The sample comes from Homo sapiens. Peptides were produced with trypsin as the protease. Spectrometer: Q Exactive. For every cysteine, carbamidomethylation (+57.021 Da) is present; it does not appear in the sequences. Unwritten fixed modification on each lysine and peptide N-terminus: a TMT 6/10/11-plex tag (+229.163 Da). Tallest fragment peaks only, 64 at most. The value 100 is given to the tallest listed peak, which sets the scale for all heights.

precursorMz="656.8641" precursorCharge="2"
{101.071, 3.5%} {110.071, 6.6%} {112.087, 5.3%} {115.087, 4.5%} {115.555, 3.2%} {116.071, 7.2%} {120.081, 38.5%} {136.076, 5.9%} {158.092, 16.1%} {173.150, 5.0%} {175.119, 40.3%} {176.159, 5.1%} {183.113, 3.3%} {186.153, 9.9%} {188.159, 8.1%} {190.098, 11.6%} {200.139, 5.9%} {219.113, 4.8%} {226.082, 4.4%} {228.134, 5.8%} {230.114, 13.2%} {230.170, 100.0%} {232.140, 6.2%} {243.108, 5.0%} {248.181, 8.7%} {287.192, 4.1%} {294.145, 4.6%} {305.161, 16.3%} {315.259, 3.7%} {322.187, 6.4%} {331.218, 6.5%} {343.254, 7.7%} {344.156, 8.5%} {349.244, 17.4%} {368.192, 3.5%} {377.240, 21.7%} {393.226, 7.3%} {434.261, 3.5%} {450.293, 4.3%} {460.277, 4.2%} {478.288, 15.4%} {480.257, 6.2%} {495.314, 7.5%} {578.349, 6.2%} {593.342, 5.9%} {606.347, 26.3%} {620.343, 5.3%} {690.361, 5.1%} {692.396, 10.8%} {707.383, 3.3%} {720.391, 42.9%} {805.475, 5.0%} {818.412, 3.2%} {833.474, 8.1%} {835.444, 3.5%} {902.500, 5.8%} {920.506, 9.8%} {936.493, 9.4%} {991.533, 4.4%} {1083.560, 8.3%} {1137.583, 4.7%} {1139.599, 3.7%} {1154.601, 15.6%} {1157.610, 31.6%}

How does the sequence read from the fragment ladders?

Taking the precursor at m/z 656.8641 with its charge of 2+, we get a neutral mass of 1311.714 Da.

y series, read from the C-terminus, starting from water plus a proton (19.018):
y1 175.119: +156.101 = R
y2 322.187: +147.068 = F
y3 393.226: +71.039 = A
y4 480.257: +87.031 = S
y5 593.342: +113.085 = L/I
y6 707.383: +114.041 = N
y7 835.444: +128.061 = Q
y8 936.493: +101.049 = T
Spacing between the final y ion and MH+: 376.23 = F with the terminal +229.16

b ions read from the N-terminal end; the starting point is a proton (1.007):
b1 377.240: +376.233 = F with the terminal +229.16
b2 478.288: +101.048 = T
b3 606.347: +128.059 = Q
b4 720.391: +114.044 = N
b5 833.474: +113.083 = L/I
b6 920.506: +87.032 = S
Whole peptide (MH+, less water) minus the last b ion: 374.20 = a stretch of undetermined residues

The peptide assignment is FTQNLSAFR, for which the calculated mass is 1311.714 Da. The mass differences alone cannot distinguish L from I.

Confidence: firm, 99%
Labelled peaks: {"175.119": "y1", "322.187": "y2", "393.226": "y3", "480.257": "y4", "593.342": "y5", "707.383": "y6", "835.444": "y7", "936.493": "y8", "377.240": "b1", "478.288": "b2", "606.347": "b3", "720.391": "b4", "833.474": "b5", "920.506": "b6", "158.092": "y1-NH3", "305.161": "y2-NH3", "690.361": "y6-NH3", "818.412": "y7-NH3", "460.277": "b2-H2O", "902.500": "b6-H2O", "349.244": "a1", "450.293": "a2", "578.349": "a3", "692.396": "a4", "805.475": "a5", "200.139": "int. NL-CO", "219.113": "int. AF", "228.134": "int. NL", "230.114": "int. TQ", "243.108": "int. QN", "344.156": "int. TQN", "101.071": "Q immonium", "112.087": "R-NH3 immonium", "120.081": "F immonium", "230.170": "intact tag"}